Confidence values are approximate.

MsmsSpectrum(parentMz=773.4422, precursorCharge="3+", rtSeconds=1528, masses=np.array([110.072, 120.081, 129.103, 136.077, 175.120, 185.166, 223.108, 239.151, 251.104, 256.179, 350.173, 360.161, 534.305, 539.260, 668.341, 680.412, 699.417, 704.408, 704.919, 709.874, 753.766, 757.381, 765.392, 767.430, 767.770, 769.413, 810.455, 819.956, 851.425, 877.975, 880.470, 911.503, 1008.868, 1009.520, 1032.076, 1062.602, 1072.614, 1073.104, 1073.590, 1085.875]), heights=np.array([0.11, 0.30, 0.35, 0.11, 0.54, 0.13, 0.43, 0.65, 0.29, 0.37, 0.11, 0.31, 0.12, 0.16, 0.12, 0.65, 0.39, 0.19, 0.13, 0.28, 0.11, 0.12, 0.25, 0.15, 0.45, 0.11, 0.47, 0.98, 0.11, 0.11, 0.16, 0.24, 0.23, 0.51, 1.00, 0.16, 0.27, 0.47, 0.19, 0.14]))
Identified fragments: {"175.120": "y1+ +R", "699.417": "y6+", "911.503": "y8+ +PD", "534.305": "y9++ +R", "819.956": "y14++", "1032.076": "y18++", "256.179": "b2+ +VR", "680.412": "b6+", "704.408": "b12++", "810.455": "b14++ +PD", "1072.614": "b19++", "239.151": "b2-NH3+", "767.430": "parent-H2O+++", "767.770": "parent-NH3+++", "360.161": "int DFP", "120.081": "immonium F"}
Peptide matches:
* VRPLVDFPVVERPDAVKPER: probable, 90%
Modified residues: none | Elemental formula: C105H172N30O29 | Precursor mass error: +6.1 ppm | Share of listed intensity explained: 59% | Protein match: TldD protein (SAMN02745219_01738, A0A1M6GHM3) | Location: 100-119 | Neutral mass: 2317.305 Da

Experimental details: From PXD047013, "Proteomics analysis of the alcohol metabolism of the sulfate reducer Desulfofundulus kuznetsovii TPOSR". Origin (species): Desulfofundulus sp. TPOSR. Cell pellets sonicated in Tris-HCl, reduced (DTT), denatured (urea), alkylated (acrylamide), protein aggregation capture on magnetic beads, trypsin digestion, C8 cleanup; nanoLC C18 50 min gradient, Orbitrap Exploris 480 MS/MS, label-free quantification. Conditions of this sample: strain: TPOSR (DSM 110707); genome: GCF_011393055.1; material: cells; treatment: lactate (20 mM) as electron donor; time: mid-exponential phase. Enzyme: trypsin. Which instrument and fragmentation? Orbitrap Exploris 480 and HCD.